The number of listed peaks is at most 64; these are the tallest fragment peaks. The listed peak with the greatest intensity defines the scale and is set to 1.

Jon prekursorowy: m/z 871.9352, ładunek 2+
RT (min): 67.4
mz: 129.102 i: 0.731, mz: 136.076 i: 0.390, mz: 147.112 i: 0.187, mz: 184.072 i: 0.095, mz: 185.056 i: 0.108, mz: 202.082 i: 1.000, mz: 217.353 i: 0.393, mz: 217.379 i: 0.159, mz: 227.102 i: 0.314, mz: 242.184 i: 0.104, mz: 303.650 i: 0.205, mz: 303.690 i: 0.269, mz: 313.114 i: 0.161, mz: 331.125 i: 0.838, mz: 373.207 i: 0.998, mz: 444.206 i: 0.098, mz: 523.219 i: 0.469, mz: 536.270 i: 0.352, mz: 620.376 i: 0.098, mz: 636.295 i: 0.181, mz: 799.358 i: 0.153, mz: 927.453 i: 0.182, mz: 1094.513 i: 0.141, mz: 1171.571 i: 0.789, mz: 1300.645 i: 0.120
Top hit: NSELKPFYDIYPEK
Match probability: 99%
Also possible: -
PTMs: none
Chemical formula: C82H119N17O25
Calculated mass: 1741.8563 Da
Bond coverage: 9 of 13
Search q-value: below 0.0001
Protein: Alpha-1,4 glucan phosphorylase (glgP, A0AAX1K2T9)
Position in protein: 394-407
Measured neutral mass: 1741.856 Da
Stretches of unproven order: N1-S2, P6-F7, Y8-D9, P12-E13
Peak annotations: y1-H2O+ 129.10; Imm-Y 136.08; y1+ 147.11; b2-H2O+ 184.07; b2-NH3+ 185.06; b2+ 202.08; int(PE) 227.10; int(LK) 242.18; b3-H2O+ 313.11; b3+ 331.13; y3+ 373.21; b4+ 444.21; int(PFYD) 523.22; y4+ 536.27; y7+ 927.45; b9+ 1094.51; y9+ 1171.57

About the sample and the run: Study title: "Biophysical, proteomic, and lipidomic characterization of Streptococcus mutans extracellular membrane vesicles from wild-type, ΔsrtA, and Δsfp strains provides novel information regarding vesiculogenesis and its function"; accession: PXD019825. Material from Streptococcus mutans serotype C was analysed. Sample conditions: material: cytoplasmic membrane; medium: Terleckyj defined medium; genotype: wild type. The peptides come from proteins digested with trypsin. Instrument | Q Exactive HF.